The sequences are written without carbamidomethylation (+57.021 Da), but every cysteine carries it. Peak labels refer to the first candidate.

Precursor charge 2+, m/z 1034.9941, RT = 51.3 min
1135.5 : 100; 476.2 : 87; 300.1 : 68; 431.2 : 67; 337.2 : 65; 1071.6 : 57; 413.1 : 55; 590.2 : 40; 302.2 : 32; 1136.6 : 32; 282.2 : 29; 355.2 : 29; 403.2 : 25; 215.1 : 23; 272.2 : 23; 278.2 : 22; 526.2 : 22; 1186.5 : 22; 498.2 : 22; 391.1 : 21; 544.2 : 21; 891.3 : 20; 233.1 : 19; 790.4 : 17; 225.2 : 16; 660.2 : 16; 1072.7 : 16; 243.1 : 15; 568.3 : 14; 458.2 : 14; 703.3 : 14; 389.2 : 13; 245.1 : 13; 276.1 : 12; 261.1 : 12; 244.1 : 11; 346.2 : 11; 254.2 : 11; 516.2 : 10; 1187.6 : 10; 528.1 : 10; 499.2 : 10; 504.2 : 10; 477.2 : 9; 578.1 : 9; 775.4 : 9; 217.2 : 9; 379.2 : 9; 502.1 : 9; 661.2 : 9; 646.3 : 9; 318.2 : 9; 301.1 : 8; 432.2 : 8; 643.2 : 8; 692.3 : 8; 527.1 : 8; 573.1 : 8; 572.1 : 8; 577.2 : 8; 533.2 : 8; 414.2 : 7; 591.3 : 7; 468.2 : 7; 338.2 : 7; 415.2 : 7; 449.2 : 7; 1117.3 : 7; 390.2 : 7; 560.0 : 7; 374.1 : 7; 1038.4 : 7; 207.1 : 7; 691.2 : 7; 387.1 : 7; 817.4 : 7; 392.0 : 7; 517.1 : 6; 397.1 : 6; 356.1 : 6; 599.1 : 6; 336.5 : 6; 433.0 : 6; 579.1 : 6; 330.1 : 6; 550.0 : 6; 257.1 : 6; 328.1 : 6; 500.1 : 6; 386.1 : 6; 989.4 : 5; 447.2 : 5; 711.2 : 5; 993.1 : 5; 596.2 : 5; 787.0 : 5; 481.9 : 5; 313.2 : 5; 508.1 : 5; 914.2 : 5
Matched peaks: [(278.2, "y2 +MK"), (379.2, "y3 +T"), (476.2, "y4 +P"), (590.2, "y5 +N"), (703.3, "y6 +L"), (790.4, "y7 +S"), (891.3, "y8 +T"), (1038.4, "y9 +M(ox)"), (1135.5, "y10 +P"), (568.3, "y10²⁺"), (243.1, "b2 +EI"), (300.1, "b3 +G"), (431.2, "b4 +M"), (544.2, "b5 +I"), (691.2, "b6 +F"), (261.1, "y2-NH3"), (573.1, "y5-NH3"), (225.2, "b2-H2O"), (282.2, "b3-H2O"), (413.1, "b4-H2O"), (526.2, "b5-H2O"), (215.1, "a2"), (272.2, "a3"), (403.2, "a4"), (516.2, "a5"), (432.2, "b4 isotope"), (477.2, "y4 isotope"), (527.1, "b5-H2O isotope"), (591.3, "y5 isotope"), (1136.6, "y10 isotope")]
Best candidate: EIGMIFQDPM(ox)TSLNPTMK (99%)
Mods: oxidation on M10
Precursor error: +2.8 ppm
Bonds covered: 14 of 17
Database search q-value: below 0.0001
Order not shown by the fragments: E1-I2, Q7-D8, M17-K18

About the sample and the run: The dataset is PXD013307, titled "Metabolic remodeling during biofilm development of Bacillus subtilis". Sample from Bacillus subtilis subsp. subtilis NCIB 3610 = ATCC 6051 = DSM 10. Protein digestion was performed with trypsin. Fragmented by HCD. Fragment masses are of low resolution, good to about 0.5 m/z.